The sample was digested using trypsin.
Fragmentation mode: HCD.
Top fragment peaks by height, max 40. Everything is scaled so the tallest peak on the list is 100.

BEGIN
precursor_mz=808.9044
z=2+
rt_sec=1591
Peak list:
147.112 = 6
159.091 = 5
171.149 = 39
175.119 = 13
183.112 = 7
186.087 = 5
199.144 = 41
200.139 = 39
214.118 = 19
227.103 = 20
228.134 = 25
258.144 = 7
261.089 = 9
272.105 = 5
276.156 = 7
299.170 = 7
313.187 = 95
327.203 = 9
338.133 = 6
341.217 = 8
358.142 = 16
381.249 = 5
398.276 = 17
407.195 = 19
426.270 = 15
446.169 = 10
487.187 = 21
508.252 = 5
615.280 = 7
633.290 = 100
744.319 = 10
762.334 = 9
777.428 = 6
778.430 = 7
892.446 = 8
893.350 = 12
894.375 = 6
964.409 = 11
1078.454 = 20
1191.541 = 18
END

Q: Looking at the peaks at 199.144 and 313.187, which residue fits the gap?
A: The gap amounts to 114.043; the matching residue is asparagine (N) at residue mass 114.043.

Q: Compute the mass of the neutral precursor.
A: 1615.794 Da, found by subtracting 1.00728 from the m/z and multiplying the difference by 2.

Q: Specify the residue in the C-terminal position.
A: Lysine (K).

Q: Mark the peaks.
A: 147.11 -> y1, 276.16 -> y2, 407.20 -> y3, 633.29 -> y5, 762.33 -> y6, 964.41 -> y8, 1078.45 -> y9, 1191.54 -> y10, 199.14 -> b2, 313.19 -> b3, 426.27 -> b4, 258.14 -> y2-H2O, 615.28 -> y5-H2O, 744.32 -> y6-H2O, 171.15 -> a2, 398.28 -> a4, 186.09 -> int NA, 200.14 -> int NI-CO, 214.12 -> int VN, 227.10 -> int EP, 228.13 -> int NI, 261.09 -> int ME, 299.17 -> int INA, 327.20 -> int VNI, 341.22 -> int NII, 358.14 -> int MEP, 446.17 -> int NAME, 487.19 -> int MEPE

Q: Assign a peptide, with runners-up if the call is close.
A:
#1 VVNIINAMEPEMEK - 0.99

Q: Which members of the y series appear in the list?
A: y1, y2, y3, y5, y6, y8, y9 and y10.

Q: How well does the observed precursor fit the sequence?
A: The m/z should be 808.9048 in theory, so the error is -0.4 ppm.

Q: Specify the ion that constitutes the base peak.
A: m/z 633.290 is labelled y5, which refers to the last 5 residues (PEMEK), charge 1+.